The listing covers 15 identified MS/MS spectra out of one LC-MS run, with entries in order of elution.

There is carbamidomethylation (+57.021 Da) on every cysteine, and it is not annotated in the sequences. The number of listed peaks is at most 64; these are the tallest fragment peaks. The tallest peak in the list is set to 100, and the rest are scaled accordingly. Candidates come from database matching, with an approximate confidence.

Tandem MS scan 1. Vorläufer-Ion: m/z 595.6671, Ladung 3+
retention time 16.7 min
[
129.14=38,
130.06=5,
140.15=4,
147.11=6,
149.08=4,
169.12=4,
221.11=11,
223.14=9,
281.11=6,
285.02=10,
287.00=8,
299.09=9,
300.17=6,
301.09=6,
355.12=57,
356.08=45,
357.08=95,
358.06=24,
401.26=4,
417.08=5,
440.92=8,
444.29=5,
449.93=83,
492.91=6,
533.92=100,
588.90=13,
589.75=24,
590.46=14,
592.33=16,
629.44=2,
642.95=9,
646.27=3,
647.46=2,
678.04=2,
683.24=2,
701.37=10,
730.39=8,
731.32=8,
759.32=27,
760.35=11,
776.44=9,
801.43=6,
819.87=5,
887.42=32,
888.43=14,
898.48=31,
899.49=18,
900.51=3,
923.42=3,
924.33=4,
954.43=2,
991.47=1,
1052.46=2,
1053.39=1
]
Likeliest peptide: ADSRESLKPATKPVASK, 99%
Formula: C76H133N23O26 | Precursor mass error: +0.1 ppm | Matched intensity: 55% | Source protein: Microtubule-associated protein 1B (Map1b, P14873) | Stretches of unproven order: A1-D2, S3-S6, P13-A15
Ions assigned: 129.14 y1-H2O, 147.11 y1, 169.12 b2-H2O, 287.00 y3-H2O, 401.26 y8 2+, 440.92 y9-H2O 2+, 444.29 b8 2+, 449.93 y9 2+, 492.91 b9 2+, 533.92 y15 3+, 589.75 parent-H2O 3+, 629.44 y6, 642.95 b12 2+, 646.27 b6, 647.46 b6 isotope, 730.39 y7, 759.32 b7, 760.35 b7 isotope, 776.44 b15 2+, 801.43 y8, 819.87 b16 2+, 887.42 b8, 888.43 b8 isotope, 898.48 y9, 899.49 y9 isotope

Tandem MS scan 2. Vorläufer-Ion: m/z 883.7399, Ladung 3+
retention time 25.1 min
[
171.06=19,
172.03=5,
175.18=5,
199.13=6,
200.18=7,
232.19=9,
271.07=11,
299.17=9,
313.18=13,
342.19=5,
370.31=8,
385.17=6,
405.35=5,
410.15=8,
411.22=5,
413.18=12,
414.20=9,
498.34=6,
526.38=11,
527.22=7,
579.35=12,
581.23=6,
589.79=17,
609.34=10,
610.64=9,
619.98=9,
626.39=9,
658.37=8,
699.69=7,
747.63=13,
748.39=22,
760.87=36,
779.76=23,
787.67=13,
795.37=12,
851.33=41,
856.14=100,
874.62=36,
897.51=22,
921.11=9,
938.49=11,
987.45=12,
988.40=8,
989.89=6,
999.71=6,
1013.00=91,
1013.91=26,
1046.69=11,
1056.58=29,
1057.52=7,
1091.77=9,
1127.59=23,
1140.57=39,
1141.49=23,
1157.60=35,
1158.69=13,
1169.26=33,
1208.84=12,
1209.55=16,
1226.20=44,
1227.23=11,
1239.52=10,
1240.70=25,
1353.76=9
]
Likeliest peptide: VVNGPASPSESTSEEPGSQPEHSPSR, 90%
Formula: C108H169N33O45 | Precursor mass error: +1.1 ppm | Matched intensity: 44% | Source protein: Kinase non-catalytic C-lobe domain-containing protein 1 (Kndc1, Q0KK55) | Stretches of unproven order: P5-A6, P8-E10, S11-E15, P16-S25
Ions assigned: 171.06 a2, 175.18 y1, 199.13 b2, 313.18 b3, 370.31 b4, 589.79 y11 2+, 760.87 y22 3+, 779.76 y23 3+, 856.14 y16 2+, 921.11 y17 2+ or b19 2+, 938.49 b10, 1013.00 y19 2+, 1056.58 y20 2+, 1140.57 y22 2+, 1169.26 y23 2+, 1226.20 y24 2+

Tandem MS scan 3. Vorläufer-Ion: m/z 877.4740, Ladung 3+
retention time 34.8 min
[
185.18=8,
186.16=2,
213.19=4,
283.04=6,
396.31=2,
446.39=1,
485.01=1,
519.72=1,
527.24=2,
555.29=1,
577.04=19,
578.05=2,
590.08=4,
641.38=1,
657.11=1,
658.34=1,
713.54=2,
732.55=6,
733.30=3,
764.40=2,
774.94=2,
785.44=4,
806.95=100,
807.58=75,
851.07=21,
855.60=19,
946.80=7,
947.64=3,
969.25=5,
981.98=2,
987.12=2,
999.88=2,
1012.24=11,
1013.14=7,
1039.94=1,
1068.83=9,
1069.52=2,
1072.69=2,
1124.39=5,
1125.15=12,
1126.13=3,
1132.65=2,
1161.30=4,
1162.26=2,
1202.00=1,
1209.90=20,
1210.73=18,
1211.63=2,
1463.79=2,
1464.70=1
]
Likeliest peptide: VLPGQIMLQSHASQRPSKPEVAEK, 90%
Formula: C114H192N34O35S | Precursor mass error: -0.3 ppm | Matched intensity: 39% | Source protein: BTB/POZ domain-containing protein 8 (Btbd8, D3YUB6) | Stretches of unproven order: V1-L2, G4-Q5, L8-K24
Ions assigned: 185.18 a2, 213.19 b2, 806.95 y22 3+, 946.80 y17 2+, 1012.24 y18 2+, 1068.83 y19 2+, 1161.30 y21 2+, 1209.90 y22 2+

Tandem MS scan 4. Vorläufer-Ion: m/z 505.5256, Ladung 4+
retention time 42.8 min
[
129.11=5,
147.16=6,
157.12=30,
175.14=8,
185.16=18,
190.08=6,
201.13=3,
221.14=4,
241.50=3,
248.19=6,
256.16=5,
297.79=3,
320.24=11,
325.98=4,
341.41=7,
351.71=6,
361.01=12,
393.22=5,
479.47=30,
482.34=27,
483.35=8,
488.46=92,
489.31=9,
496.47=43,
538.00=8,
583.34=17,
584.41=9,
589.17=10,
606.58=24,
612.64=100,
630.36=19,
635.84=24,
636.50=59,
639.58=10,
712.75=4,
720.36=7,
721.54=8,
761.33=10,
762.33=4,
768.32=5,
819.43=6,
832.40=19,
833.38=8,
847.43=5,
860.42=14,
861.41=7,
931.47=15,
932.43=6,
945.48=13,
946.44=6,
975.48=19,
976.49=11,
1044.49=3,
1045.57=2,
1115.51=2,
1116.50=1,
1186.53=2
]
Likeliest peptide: LAAMRSDSLVPGTHTPPIR, 99%
Formula: C87H147N27O26S | Precursor mass error: +0.1 ppm | Matched intensity: 67% | Source protein: Phosphatase and actin regulator 1 (Phactr1, Q2M3X8) | Stretches of unproven order: M4-S6, D7-S8, P11-T13, P16-I18
Ions assigned: 157.12 a2 or y1-H2O, 175.14 y1, 185.16 b2, 256.16 b3, 361.01 y6 2+, 479.47 y9-H2O 2+ or b14 3+, 482.34 y4, 483.35 y4 isotope, 488.46 y9 2+, 538.00 y10 2+, 583.34 y5, 612.64 y17 3+, 630.36 b6, 636.50 y18 3+, 720.36 y6, 832.40 b8, 833.38 b8 isotope, 860.42 y8-H2O, 861.41 y8-H2O isotope, 945.48 b9, 946.44 b9 isotope, 975.48 y9, 976.49 y9 isotope, 1044.49 b10, 1045.57 b10 isotope

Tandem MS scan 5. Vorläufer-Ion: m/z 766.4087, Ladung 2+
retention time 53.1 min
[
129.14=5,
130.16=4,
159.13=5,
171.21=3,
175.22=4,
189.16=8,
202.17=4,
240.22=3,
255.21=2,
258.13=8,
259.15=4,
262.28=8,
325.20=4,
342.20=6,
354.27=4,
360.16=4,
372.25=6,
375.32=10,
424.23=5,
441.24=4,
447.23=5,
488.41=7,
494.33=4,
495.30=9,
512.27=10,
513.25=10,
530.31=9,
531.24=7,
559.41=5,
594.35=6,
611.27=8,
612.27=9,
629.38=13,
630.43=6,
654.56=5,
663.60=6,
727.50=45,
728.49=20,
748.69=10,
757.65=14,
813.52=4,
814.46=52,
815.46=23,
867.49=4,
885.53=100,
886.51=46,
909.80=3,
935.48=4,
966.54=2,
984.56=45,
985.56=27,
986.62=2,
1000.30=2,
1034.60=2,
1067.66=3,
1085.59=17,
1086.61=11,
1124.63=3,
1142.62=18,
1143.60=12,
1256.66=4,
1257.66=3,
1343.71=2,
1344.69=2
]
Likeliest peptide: STSNGTVASPAALLSR, 99%
Formula: C63H110N20O24 | Precursor mass error: +1.7 ppm | Matched intensity: 75% | Source protein: Rho guanine nucleotide exchange factor 26 (Arhgef26, D3YYY8) | Stretches of unproven order: S1-T2, P10-A11
Ions assigned: 171.21 b2-H2O, 175.22 y1, 189.16 b2, 258.13 b3-H2O, 262.28 y2, 372.25 b4-H2O, 375.32 y3, 447.23 b5, 488.41 y4, 530.31 b6-H2O, 559.41 y5, 727.50 y7, 728.49 y7 isotope, 757.65 parent-H2O 2+, 814.46 y8, 815.46 y8 isotope, 867.49 y9-H2O, 885.53 y9, 886.51 y9 isotope, 966.54 y10-H2O, 984.56 y10, 985.56 y10 isotope, 1067.66 y11-H2O, 1085.59 y11, 1086.61 y11 isotope, 1124.63 y12-H2O, 1142.62 y12, 1143.60 y12 isotope, 1256.66 y13, 1257.66 y13 isotope, 1343.71 y14

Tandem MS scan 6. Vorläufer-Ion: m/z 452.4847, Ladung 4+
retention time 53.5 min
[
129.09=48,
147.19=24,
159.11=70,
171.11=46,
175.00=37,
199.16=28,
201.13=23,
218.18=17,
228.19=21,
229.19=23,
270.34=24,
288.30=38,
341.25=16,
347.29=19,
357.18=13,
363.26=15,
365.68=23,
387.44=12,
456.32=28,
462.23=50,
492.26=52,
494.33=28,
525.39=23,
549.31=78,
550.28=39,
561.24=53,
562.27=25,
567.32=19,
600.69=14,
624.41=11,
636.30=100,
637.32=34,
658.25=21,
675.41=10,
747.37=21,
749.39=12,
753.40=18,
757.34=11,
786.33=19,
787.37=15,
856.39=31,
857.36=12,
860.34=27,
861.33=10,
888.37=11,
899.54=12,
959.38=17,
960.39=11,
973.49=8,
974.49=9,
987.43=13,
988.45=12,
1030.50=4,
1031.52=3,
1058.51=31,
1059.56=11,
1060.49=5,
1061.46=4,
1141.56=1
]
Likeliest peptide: VVDEREQMAISGGFIR, 99%
Formula: C77H127N23O25S | Precursor mass error: +0.2 ppm | Matched intensity: 43% | Source protein: Synaptosomal-associated protein 25 (Snap25, P60879) | Stretches of unproven order: E4-Q7
Ions assigned: 171.11 a2, 175.00 y1, 199.16 b2, 218.18 y3 2+, 288.30 y2, 492.26 y4, 494.33 b8 2+, 549.31 y5, 636.30 y6, 637.32 y6 isotope, 658.25 b12 2+, 747.37 y13 2+, 749.39 y7, 856.39 b7, 857.36 b7 isotope, 987.43 b8, 1030.50 a9, 1058.51 b9, 1059.56 b9 isotope

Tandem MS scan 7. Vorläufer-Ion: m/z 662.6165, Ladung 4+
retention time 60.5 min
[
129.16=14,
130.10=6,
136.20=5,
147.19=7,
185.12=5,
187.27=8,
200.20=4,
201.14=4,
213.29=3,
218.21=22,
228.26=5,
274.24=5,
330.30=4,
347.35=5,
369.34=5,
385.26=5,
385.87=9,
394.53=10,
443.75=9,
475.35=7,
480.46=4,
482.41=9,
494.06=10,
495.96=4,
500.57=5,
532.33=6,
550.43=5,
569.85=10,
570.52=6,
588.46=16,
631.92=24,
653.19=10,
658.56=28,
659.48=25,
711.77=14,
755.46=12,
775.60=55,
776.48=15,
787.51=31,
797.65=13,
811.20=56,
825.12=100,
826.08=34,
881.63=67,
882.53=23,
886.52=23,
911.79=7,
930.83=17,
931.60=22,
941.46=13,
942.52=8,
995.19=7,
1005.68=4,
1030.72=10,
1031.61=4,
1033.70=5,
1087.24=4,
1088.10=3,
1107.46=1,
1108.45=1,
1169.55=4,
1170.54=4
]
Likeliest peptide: RIVITGDADIDHDQVLVQAIKEAK, 99%
Formula: C115H195N33O38 | Precursor mass error: +1.1 ppm | Matched intensity: 72% | Source protein: Protein 4.1 (Epb41, P48193) | Stretches of unproven order: R1-V3, T5-D7, H12-D13
Ions assigned: 129.16 a1 or y1-H2O, 147.19 y1, 185.12 b3 2+, 200.20 y2-H2O, 201.14 y2-NH3, 218.21 y2, 347.35 y3, 369.34 b3, 394.53 y7 2+, 443.75 y8 2+, 475.35 y4, 482.41 b4, 500.57 y9 2+, 569.85 y15 3+, 588.46 y5, 631.92 y17 3+, 659.48 y6, 711.77 b13 2+, 755.46 b7, 775.60 b14 2+, 787.51 y7, 797.65 y14 2+, 811.20 b22 3+, 825.12 b15 2+, 881.63 b16 2+, 886.52 y8, 911.79 y16 2+, 930.83 b17 2+, 941.46 b9, 942.52 b9 isotope, 995.19 b18 2+, 1030.72 b19 2+, 1087.24 b20 2+, 1169.55 b11

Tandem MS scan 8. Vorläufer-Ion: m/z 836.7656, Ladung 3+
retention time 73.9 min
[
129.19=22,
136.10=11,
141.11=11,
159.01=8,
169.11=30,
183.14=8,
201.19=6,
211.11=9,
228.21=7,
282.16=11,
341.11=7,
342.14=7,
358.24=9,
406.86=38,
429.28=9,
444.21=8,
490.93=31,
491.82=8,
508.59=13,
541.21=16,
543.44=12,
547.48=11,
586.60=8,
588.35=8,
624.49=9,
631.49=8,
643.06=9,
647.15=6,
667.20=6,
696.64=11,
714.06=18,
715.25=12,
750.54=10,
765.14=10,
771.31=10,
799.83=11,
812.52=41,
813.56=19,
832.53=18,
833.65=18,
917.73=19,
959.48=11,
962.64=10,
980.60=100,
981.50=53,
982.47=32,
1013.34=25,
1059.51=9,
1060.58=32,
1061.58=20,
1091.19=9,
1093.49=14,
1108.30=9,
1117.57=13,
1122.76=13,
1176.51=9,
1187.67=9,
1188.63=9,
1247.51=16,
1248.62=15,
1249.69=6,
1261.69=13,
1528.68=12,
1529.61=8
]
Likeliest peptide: FAKMPDEPMEAPALPAPTAPIVSK, 90%
Formula: C114H182N26O33S2 | Precursor mass error: -2.2 ppm | Matched intensity: 43% | Source protein: Bromodomain-containing protein 3 (Brd3, Q8K2F0) | Stretches of unproven order: F1-E10, P12-A13, P15-A16, T18-A19, P20-K24
Ions assigned: 201.19 b2-H2O, 358.24 y7 2+, 406.86 y8 2+, 429.28 y4-NH3, 490.93 y10 2+, 543.44 y5, 547.48 y11 2+, 624.49 b11 2+, 631.49 y13 2+, 667.20 y14 2+, 765.14 b14 2+, 812.52 y8, 980.60 y10, 981.50 y10 isotope, 1093.49 y11, 1176.51 b10, 1247.51 b11, 1248.62 b11 isotope, 1261.69 y13, 1528.68 b14, 1529.61 b14 isotope

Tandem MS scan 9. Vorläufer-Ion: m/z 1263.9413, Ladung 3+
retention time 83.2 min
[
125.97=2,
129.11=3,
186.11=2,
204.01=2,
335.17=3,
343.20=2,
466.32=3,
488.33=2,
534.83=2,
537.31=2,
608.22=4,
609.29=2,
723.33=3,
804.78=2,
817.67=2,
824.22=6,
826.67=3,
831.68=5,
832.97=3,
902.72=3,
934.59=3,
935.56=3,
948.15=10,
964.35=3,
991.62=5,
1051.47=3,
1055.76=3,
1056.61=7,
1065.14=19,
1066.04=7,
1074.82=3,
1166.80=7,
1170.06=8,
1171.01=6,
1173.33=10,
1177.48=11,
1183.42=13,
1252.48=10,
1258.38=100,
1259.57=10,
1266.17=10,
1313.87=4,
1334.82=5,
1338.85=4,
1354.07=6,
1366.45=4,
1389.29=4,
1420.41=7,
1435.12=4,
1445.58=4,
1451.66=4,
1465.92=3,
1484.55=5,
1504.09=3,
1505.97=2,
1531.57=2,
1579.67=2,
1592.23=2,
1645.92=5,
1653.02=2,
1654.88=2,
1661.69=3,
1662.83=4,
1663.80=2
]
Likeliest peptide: EDQKGQEHTIDELKQDSFPISLEQAVTDAAMTSK, 90%
Formula: C160H257N43O61S | Precursor mass error: -0.8 ppm | Matched intensity: 48% | Source protein: Microtubule-associated protein 2 (Map2, P20357) | Stretches of unproven order: E1-K14, Q15-D16, P19-I20, S21-E23, Q24-V26, T32-K34
Ions assigned: 129.11 y1-H2O, 335.17 y3, 466.32 y4, 537.31 y5, 608.22 y6, 609.29 y6 isotope, 723.33 y7, 824.22 y8, 826.67 b14 2+, 948.15 b16 2+, 991.62 b17 2+, 1065.14 b18 2+, 1170.06 b20 2+, 1258.38 parent-H2O 3+, 1334.82 b23 2+, 1451.66 y14, 1661.69 y16, 1662.83 b30 2+

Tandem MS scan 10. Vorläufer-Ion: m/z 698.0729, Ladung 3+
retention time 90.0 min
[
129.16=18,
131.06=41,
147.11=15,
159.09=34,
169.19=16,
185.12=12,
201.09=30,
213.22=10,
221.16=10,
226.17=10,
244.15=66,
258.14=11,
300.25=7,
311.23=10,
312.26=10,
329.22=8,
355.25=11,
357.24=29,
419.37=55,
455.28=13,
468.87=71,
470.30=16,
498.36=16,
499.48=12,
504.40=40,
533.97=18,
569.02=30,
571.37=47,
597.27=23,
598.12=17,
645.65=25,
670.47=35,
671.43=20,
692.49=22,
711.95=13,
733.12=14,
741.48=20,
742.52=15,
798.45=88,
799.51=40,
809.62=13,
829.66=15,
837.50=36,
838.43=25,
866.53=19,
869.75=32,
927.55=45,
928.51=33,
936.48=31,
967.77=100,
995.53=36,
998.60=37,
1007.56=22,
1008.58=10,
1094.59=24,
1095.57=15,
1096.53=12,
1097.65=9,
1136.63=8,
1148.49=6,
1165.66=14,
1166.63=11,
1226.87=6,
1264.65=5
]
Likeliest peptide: SAPVLRLEEVAEGAVTILPK, 99%
Formula: C94H162N24O29 | Precursor mass error: +1.4 ppm | Matched intensity: 58% | Source protein: Metabotropic glutamate receptor 4 (Grm4, Q68EF4) | Stretches of unproven order: S1-A2, P3-V4, L5-E8
Ions assigned: 131.06 a2, 147.11 y1, 159.09 b2, 226.17 y2-H2O, 244.15 y2, 355.25 b4, 357.24 y3, 470.30 y4, 498.36 b9 2+, 571.37 y5, 645.65 y18 3+, 670.47 y6, 671.43 y6 isotope, 711.95 b14 2+, 741.48 y7, 798.45 y8, 799.51 y8 isotope, 866.53 b8, 869.75 y16 2+, 927.55 y9, 928.51 y9 isotope, 967.77 y18 2+, 995.53 b9, 998.60 y10, 1094.59 b10, 1095.57 b10 isotope, 1148.49 b11-NH3, 1165.66 b11, 1166.63 b11 isotope, 1226.87 y12

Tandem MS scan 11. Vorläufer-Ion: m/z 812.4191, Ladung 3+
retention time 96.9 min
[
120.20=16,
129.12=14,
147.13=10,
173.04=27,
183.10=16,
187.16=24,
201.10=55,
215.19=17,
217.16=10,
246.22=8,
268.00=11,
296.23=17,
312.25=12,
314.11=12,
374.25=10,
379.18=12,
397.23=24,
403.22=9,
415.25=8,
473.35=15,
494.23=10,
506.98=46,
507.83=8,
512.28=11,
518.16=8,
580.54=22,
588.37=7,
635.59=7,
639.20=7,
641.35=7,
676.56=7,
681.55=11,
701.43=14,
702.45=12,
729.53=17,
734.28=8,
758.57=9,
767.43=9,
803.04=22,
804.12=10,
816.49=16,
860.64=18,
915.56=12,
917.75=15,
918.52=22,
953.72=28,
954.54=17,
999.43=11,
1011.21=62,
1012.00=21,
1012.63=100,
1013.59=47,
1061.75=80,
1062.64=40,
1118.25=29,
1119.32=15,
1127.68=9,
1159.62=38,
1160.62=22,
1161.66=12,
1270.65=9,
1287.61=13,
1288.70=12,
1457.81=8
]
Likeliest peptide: EALTDADDFGLQFPVDLDVKVK, 99%
Formula: C110H171N25O37 | Precursor mass error: +3.6 ppm | Matched intensity: 70% | Source protein: Phospholipid scramblase 3 (Plscr3, Q9JIZ9) | Stretches of unproven order: E1-A2, A6-D7, G10-L11
Ions assigned: 120.20 immonium F, 129.12 y1-H2O, 147.13 y1, 173.04 a2, 183.10 b2-H2O, 201.10 b2, 246.22 y2, 296.23 b3-H2O, 314.11 b3, 374.25 y3, 397.23 b4-H2O, 415.25 b4, 473.35 y4, 506.98 y9 2+, 512.28 b5-H2O, 580.54 y10 2+, 588.37 y5, 635.59 y11-H2O 2+, 639.20 b12 2+, 701.43 y6, 729.53 y13 2+, 803.04 y14 2+, 816.49 y7, 860.64 y15 2+, 915.56 y8, 953.72 y17 2+, 1011.21 y18 2+, 1012.63 y9, 1013.59 y9 isotope, 1061.75 y19 2+, 1118.25 y20 2+, 1159.62 y10, 1160.62 y10 isotope, 1287.61 y11, 1288.70 y11 isotope, 1457.81 y13

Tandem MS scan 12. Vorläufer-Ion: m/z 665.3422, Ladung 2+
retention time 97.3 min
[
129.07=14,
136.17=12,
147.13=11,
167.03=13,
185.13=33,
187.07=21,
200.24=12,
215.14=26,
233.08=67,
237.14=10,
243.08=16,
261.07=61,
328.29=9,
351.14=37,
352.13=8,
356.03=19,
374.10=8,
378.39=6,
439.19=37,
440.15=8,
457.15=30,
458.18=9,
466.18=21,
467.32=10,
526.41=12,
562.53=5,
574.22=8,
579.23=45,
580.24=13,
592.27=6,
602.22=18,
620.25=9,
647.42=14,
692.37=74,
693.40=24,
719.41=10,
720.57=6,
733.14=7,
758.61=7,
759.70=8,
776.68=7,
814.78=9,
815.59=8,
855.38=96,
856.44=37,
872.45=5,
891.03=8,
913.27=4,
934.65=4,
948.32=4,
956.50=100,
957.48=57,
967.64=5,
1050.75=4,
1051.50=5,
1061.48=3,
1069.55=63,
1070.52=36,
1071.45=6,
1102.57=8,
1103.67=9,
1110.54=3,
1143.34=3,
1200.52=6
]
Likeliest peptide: EMLTYLLDGFK, 99%
Formula: C62H96N12O18S | Precursor mass error: +0.9 ppm | Matched intensity: 71% | Source protein: Lysosomal-trafficking regulator (Lyst, P97412) | Stretches of unproven order: G9-F10
Ions assigned: 129.07 y1-H2O, 136.17 immonium Y, 147.13 y1, 233.08 a2, 243.08 b2-H2O, 261.07 b2, 351.14 y3, 352.13 y3 isotope, 356.03 b3-H2O, 374.10 b3, 457.15 b4-H2O, 458.18 b4-H2O isotope, 466.18 y4, 526.41 y9-H2O 2+, 579.23 y5, 580.24 y5 isotope, 620.25 b5-H2O, 692.37 y6, 693.40 y6 isotope, 855.38 y7, 856.44 y7 isotope, 956.50 y8, 957.48 y8 isotope, 1051.50 y9-H2O, 1069.55 y9, 1070.52 y9 isotope, 1200.52 y10

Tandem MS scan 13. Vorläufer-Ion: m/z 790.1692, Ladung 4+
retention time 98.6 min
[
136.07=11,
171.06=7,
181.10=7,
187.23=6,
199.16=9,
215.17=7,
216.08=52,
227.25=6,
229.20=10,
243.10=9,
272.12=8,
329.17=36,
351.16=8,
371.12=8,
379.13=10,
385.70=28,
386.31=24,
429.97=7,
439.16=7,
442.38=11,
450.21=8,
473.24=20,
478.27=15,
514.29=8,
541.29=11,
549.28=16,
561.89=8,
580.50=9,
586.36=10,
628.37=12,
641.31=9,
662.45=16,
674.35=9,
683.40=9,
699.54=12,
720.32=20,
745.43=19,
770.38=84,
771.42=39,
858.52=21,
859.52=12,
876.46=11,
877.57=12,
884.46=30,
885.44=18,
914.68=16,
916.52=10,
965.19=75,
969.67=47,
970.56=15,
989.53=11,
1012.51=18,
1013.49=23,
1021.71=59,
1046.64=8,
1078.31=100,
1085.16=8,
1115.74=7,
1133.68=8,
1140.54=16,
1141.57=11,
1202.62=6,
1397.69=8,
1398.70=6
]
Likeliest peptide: SGAYVALTLLGSSPSSIGVSGLQQNPSLSGGPR, 99%
Formula: C136H225N39O47 | Precursor mass error: +2.0 ppm | Matched intensity: 59% | Source protein: Rho guanine nucleotide exchange factor 11 (Arhgef11, Q68FM7) | Stretches of unproven order: S1-A3, T8-L9, P14-S15, S16-V19, S20-L22, P26-S27, P32-R33
Ions assigned: 136.07 immonium Y, 216.08 b3, 272.12 y2, 329.17 y3, 351.16 a4, 379.13 b4, 385.70 y8 2+, 386.31 y4, 450.21 a5, 473.24 y5, 478.27 b5, 549.28 b6, 586.36 y6, 662.45 b7, 699.54 y14 2+, 745.43 b8-H2O, 770.38 y8, 771.42 y8 isotope, 858.52 b9-H2O, 859.52 b9-H2O isotope, 876.46 b9, 877.57 y18 2+, 884.46 y9, 885.44 y9 isotope, 969.67 y20 2+, 989.53 b10, 1012.51 y10, 1013.49 y21 2+, 1046.64 b11, 1085.16 y23 2+, 1115.74 b12-H2O, 1133.68 b12, 1140.54 y11, 1202.62 b13-H2O, 1397.69 y14, 1398.70 y14 isotope

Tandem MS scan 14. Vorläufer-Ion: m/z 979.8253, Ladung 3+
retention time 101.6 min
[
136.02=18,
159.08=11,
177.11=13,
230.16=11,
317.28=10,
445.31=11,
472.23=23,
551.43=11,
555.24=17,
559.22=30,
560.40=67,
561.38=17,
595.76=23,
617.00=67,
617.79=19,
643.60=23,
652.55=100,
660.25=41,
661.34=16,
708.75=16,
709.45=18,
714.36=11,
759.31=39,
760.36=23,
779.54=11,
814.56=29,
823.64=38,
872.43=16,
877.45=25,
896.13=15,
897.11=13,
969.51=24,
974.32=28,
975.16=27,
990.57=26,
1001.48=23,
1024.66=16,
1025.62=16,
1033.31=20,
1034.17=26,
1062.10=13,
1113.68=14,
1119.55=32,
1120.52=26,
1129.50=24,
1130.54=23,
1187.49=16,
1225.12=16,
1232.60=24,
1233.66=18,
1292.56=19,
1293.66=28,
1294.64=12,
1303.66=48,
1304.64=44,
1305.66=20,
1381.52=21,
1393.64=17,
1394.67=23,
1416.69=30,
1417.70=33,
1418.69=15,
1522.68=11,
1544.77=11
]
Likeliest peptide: TEAQRGAYIELALQTYQEIVTSHSAAS, 99%
Formula: C127H201N35O45 | Precursor mass error: +0.8 ppm | Matched intensity: 65% | Source protein: Small ribosomal subunit protein mS22 (Mrps22, Q9CXW2) | Stretches of unproven order: T1-A7, H23-A25, A26-S27
Ions assigned: 136.02 immonium Y, 159.08 y2-H2O, 177.11 y2, 230.16 y3-H2O, 472.23 y5, 559.22 y6, 560.40 b10 2+, 617.00 b11 2+, 652.55 b12 2+, 660.25 y7, 661.34 y7 isotope, 708.75 b13 2+, 714.36 b7, 759.31 y8, 760.36 y8 isotope, 814.56 b15-H2O 2+, 823.64 b15 2+, 872.43 y9, 877.45 b8, 896.13 b16-H2O 2+, 990.57 b9, 1001.48 y10, 1024.66 b18-H2O 2+, 1119.55 b10, 1120.52 b10 isotope, 1129.50 y11, 1225.12 b22-NH3 2+ or b22-H2O 2+, 1232.60 b11, 1292.56 y12, 1303.66 b12, 1304.64 b12 isotope, 1381.52 b25 2+, 1393.64 y13, 1416.69 b13 or b26 2+, 1544.77 b14

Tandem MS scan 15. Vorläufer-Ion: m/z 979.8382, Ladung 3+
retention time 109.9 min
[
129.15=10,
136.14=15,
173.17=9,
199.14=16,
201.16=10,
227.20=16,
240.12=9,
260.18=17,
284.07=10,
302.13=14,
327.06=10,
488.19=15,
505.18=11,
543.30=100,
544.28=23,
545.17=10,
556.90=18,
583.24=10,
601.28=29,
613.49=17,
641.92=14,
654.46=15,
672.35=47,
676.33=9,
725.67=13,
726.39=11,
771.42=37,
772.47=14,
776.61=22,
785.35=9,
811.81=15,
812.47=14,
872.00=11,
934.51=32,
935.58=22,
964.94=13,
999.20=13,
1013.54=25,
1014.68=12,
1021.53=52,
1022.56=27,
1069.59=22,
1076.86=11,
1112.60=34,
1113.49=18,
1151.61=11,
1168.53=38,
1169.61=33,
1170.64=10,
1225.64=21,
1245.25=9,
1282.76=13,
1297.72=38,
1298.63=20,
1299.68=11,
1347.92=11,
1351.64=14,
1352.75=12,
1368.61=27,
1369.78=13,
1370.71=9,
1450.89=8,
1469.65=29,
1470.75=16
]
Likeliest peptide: LISGTEPDSLVLGSVTAEFSYVEPGELK, 99%
Formula: C132H209N29O46 | Precursor mass error: +0.7 ppm | Matched intensity: 69% | Source protein: C2 domain-containing protein 2 (C2cd2, E9Q3C1) | Stretches of unproven order: S3-E6, P7-L10, S14-V15, P24-E26, L27-K28
Ions assigned: 129.15 y1-H2O, 136.14 immonium Y, 199.14 a2, 227.20 b2, 260.18 y2, 543.30 y5, 544.28 y5 isotope, 556.90 b11 2+, 583.24 b6-H2O, 601.28 b6, 613.49 b12 2+, 672.35 y6, 771.42 y7, 772.47 y7 isotope, 776.61 b16-H2O 2+ or y14-NH3 2+, 934.51 y8, 935.58 y8 isotope, 1013.54 b10, 1014.68 b10 isotope, 1021.53 y9, 1022.56 y9 isotope, 1112.60 b11, 1113.49 b11 isotope, 1168.53 y10, 1169.61 y10 isotope, 1225.64 b12, 1282.76 b13, 1297.72 y11, 1298.63 y11 isotope, 1368.61 y12, 1469.65 y13, 1470.75 y13 isotope

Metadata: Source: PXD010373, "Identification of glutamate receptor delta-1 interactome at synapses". The origin of the sample is Mus musculus. The study maps proteins that bind the glutamate receptor delta-1 (GluD1) at developing synapses, to explain how it organises inhibitory synapses. GluD1 was immunoprecipitated from synaptic membrane fractions of postnatal day 15 mouse brains in three independent replicates, each compared with a control pull-down using total rabbit IgG. The sample: strain: Swiss; material: brain synaptic membrane fraction; time: postnatal day 15; extract: immunoprecipitation, on-bead tryptic digest. Protein cleavage by trypsin. Data were collected with HCD fragmentation on Orbitrap Fusion Lumos. Expect fragment mass errors of up to 0.5 m/z.